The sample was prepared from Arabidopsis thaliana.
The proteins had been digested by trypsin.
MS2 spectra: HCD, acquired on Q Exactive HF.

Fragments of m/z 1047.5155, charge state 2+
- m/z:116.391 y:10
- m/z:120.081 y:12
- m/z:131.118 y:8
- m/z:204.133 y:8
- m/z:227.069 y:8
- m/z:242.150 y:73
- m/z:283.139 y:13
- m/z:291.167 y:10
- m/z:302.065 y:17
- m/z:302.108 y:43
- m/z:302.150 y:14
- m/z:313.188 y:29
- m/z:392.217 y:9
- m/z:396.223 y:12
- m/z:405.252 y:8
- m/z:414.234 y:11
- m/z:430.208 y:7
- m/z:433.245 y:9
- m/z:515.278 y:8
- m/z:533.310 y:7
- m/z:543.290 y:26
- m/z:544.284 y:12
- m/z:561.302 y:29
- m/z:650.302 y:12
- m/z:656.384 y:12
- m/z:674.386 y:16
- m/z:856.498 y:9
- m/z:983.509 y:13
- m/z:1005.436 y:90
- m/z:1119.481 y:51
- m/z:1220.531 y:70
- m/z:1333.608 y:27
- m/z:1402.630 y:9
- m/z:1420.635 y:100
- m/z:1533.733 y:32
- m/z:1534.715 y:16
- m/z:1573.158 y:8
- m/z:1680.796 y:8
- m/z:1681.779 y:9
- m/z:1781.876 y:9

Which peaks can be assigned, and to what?
291.167 y3 +GSK, 392.217 y4 +T, 650.302 y6 +EE, 1005.436 y9 +PEE, 1119.481 y10 +N, 1220.531 y11 +T, 1333.608 y12 +L, 1420.635 y13 +S, 1533.733 y14 +I, 1680.796 y15 +F, 242.150 b2 +LQ, 313.188 b3 +A, 414.234 b4 +T, 561.302 b5 +F, 674.386 b6 +I, 1402.630 y13-H2O, 396.223 b4-H2O, 543.290 b5-H2O, 544.284 b5-NH3, 656.384 b6-H2O, 856.498 b8-H2O, 533.310 a5, 433.245 int ATFI, 120.081 immonium F

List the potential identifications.
LQATFISLTNPEEEETGSK [near certain]

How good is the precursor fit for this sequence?
Computed m/z 1047.5155, giving 0.0 ppm error.